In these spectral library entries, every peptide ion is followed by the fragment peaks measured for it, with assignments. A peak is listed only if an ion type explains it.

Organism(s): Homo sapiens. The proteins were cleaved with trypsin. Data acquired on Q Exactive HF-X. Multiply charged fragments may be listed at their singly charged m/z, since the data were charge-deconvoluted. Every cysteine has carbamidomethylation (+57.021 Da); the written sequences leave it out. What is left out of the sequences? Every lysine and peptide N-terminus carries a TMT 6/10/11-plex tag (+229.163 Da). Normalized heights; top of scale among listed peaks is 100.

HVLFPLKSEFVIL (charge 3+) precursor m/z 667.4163
102.055 5% [imm E];
110.071 23% [imm H];
120.081 73% [imm F];
132.102 6% [y1];
183.149 9% [internal-PL-CO];
185.165 9% [internal-VL-CO];
211.144 4% [internal-PL];
213.160 4% [internal-VL];
217.082 4% [internal-SE];
230.170 63% [cleaved tag];
233.653 5% [b2²⁺];
245.186 15% [y2];
339.234 8% [a1];
367.229 50% [b1];
438.302 5% [a2];
466.298 68% [b2];
551.386 14% [a3];
568.402 25% [internal-PLK];
574.340 4% [internal-KSE];
579.382 87% [b3];
655.434 9% [internal-PLKS];
698.455 20% [a4];
715.470 5% [internal-FPLK];
721.406 5% [internal-KSEF];
726.450 62% [b4];
784.476 31% [internal-PLKSE];
931.546 33% [internal-PLKSEF];
1293.845 20% [b7];
1380.876 10% [b8];
1481.924 27% [a9];
1509.920 100% [b9];
1628.994 50% [a10];
1656.988 61% [b10];
1728.060 11% [a11];
1756.056 12% [b11]
Posterior probability: 0.99

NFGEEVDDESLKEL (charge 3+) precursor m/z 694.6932
102.055 26% [imm E];
120.081 12% [imm F];
230.170 100% [cleaved tag];
243.134 19% [y2-H2O];
344.213 29% [b1];
491.281 13% [b2];
548.303 21% [b3];
618.403 34% [y3];
649.351 8% [a4];
677.346 44% [b4];
731.487 12% [y4];
778.393 14% [a5];
806.388 75% [b5];
818.518 14% [y5];
905.456 11% [b6];
1020.484 11% [b7];
1135.510 13% [b8]
Posterior probability: 0.99

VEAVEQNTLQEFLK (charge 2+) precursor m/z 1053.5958
120.081 3% [imm F];
230.170 84% [cleaved tag];
258.108 4% [internal-EQ];
301.244 21% [a1];
329.239 31% [b1];
376.276 49% [y1];
430.287 6% [a2];
458.281 47% [b2];
489.360 20% [y2];
501.323 7% [a3];
529.318 47% [b3];
600.393 9% [a4];
628.386 34% [b4];
636.429 24% [y3];
757.429 30% [b5];
765.471 15% [y4];
876.505 4% [y5-NH3];
885.489 17% [b6];
893.530 15% [y5];
999.531 10% [b7];
1006.614 11% [y6];
1072.584 3% [a8];
1100.577 13% [b8];
1107.659 6% [y7];
1195.656 2% [b9-H2O];
1213.663 10% [b9];
1221.701 6% [y8];
1341.717 11% [b10];
1349.761 6% [y9];
1470.760 7% [b11];
1478.803 12% [y10];
1777.940 4% [y13];
2106.184 100% [parent]
Posterior probability: 0.99

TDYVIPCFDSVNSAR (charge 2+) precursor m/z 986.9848
112.087 3% [imm R-NH3];
120.081 6% [imm F];
158.092 4% [y1-NH3];
175.119 27% [y1];
229.129 4% [y2-NH3];
230.095 4% [internal-PC-CO];
230.170 50% [cleaved tag];
246.156 5% [y2];
258.091 8% [internal-PC];
303.223 10% [a1];
316.161 3% [y3-NH3];
331.218 14% [b1];
333.188 4% [y3];
430.206 6% [y4-NH3];
446.245 100% [b2];
520.186 19% [internal-PCFD];
581.312 12% [a3];
607.216 6% [internal-PCFDS];
609.308 74% [b3];
633.331 82% [y6];
680.381 27% [a4];
708.376 99% [b4];
748.355 4% [y7];
793.464 10% [a5];
821.460 70% [b5];
1135.484 10% [y10-NH3];
1152.510 97% [y10];
1265.591 24% [y11];
1364.655 12% [y12];
1527.724 31% [y13]
Posterior probability: 0.99